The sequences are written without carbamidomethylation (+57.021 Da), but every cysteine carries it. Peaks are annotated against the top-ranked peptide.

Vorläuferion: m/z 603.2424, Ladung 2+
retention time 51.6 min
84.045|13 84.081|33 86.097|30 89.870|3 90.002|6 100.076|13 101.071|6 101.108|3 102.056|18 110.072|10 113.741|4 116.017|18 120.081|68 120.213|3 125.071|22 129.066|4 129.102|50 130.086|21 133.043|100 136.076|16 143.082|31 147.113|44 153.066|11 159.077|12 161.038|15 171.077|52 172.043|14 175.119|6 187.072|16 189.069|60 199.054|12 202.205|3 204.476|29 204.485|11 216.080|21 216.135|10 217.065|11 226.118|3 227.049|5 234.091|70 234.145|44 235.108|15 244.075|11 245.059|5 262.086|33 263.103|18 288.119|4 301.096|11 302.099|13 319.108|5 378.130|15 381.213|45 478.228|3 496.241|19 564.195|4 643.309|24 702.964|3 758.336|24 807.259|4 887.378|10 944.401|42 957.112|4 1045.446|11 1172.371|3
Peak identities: 133.043 (a1); 234.091 (a2); 120.081 (immonium F); 129.102 (y1-H2O); 381.213 (y3); 147.113 (y1); 234.145 (y2); 944.401 (y8); 262.086 (b2); 84.081 (immonium K-NH3); 758.336 (y6); 643.309 (y5); 130.086 (y1-NH3); 496.241 (y4); 102.056 (immonium E); 263.103 (int(DF)); 187.072 (int(GE)); 235.108 (int(FS)); 378.130 (int(DFD)); 84.045 (immonium E-H2O); 302.099 (int(GED)); 159.077 (int(TG)); 1045.446 (y9); 301.096 (b3-H2O); 244.075 (b2-H2O); 887.378 (y7); 216.135 (y2-H2O); 319.108 (b3); 807.259 (b7-H2O); 288.119 (int(TGE)); 478.228 (y4-H2O); 101.108 (immonium K)
Candidates:
1. CTGEDFDFSK (confidence 99%)
Modified residues: only the fixed ones | Chemical formula: C51H72N12O20S | Theoretical neutral mass: 1204.4707 Da | Precursor mass error: -0.3 ppm | Intensity explained: 65% | Backbone bonds with an ion: 9 of 9 | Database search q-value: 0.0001 | Precursor neutral mass: 1204.470 Da | Stretches of unproven order: none

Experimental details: enzyme=trypsin. The data come from Q Exactive.